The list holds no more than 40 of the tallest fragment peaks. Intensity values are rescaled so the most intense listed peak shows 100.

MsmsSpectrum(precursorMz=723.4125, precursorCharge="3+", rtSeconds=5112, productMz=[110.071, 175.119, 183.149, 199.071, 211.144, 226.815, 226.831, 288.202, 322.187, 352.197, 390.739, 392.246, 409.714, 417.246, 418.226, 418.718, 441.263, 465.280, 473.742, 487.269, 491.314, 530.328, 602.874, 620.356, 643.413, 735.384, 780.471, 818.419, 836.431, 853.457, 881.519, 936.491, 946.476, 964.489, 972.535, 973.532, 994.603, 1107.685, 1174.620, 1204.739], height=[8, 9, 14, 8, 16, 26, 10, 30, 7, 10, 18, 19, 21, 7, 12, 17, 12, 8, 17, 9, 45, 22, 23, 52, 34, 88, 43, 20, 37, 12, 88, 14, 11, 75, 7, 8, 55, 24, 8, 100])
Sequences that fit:
  (tmtpro)-SVEDTQPLITHLIELR	0.99
PTMs: a TMTpro tag on the N-terminus
Molecular formula: C90[13C]7H163N23[15N]2O30
Calculated mass: 2167.2173 Da
Precursor mass error: -0.8 ppm
Matched intensity: 85%
Backbone bonds with an ion: 15 of 15
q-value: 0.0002
Observed mass: 2167.216 Da
Residues the ladder does not order: none
Peak identities: [(175.119, "y1"), (288.202, "y2"), (417.246, "y3"), (530.328, "y4"), (643.413, "y5"), (780.471, "y6"), (390.739, "y6++"), (881.519, "y7"), (441.263, "y7++"), (994.603, "y8"), (1107.685, "y9"), (1204.739, "y10"), (602.874, "y10++"), (392.246, "b1"), (491.314, "b2"), (620.356, "b3"), (735.384, "b4"), (836.431, "b5"), (964.489, "b6"), (1174.620, "b8"), (818.419, "b5-H2O"), (946.476, "b6-H2O"), (936.491, "a6"), (183.149, "int. PL-CO"), (211.144, "int. PL"), (352.197, "int. ITH"), (465.280, "int. LITH"), (110.071, "immonium H")]

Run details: Digested with trypsin. Acquisition instrument: Orbitrap Fusion Lumos.